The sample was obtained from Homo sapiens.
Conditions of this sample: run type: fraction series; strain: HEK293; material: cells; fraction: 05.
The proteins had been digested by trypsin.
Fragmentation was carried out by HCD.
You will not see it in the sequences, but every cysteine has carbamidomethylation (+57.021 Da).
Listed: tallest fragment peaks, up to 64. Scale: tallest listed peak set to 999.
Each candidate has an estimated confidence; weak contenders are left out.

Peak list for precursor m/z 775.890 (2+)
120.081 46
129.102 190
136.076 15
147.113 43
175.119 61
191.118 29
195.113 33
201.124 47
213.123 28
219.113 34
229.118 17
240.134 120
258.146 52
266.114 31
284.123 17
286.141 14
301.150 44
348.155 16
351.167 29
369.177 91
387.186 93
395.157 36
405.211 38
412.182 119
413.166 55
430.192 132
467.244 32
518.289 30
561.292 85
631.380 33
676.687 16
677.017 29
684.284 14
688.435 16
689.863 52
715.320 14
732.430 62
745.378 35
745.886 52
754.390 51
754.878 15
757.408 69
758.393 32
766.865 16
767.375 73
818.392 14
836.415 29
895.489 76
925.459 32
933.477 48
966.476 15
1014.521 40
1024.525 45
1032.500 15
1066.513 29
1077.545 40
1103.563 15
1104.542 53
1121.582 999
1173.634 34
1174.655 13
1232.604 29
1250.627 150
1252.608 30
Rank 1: [Carbamyl]-EKEPEYTLLTER [very strong]
Modifications: carbamylation on the N-terminus
Theoretical neutral mass: 1549.7624 Da
Explained intensity: 61%
Protein: Double-stranded RNA-binding protein Staufen homolog 1 (STAU1, O95793)
Position in protein: 300-311
Taxon: Homo sapiens
Stretches of unproven order: T10-E11
Assignments: 1121.582 is y9 | 1250.627 is y10 | 430.192 is b3 | 240.134 is int(KE-H2O) | 412.182 is b3-H2O | 561.292 is y9^2 | 895.489 is y7 | 767.375 is precursor-NH3^2 | 732.430 is y6 | 175.119 is y1 | 413.166 is b3-NH3 | 1104.542 is y9-NH3 | 689.863 is y11^2 | 258.146 is int(KE) | 1024.525 is y8 | 301.150 is b2 | 405.211 is y3 | 631.380 is y5 | 518.289 is y4 | 1232.604 is y10-H2O | 284.123 is b2-NH3 | 136.076 is imm Y | 1103.563 is y9-H2O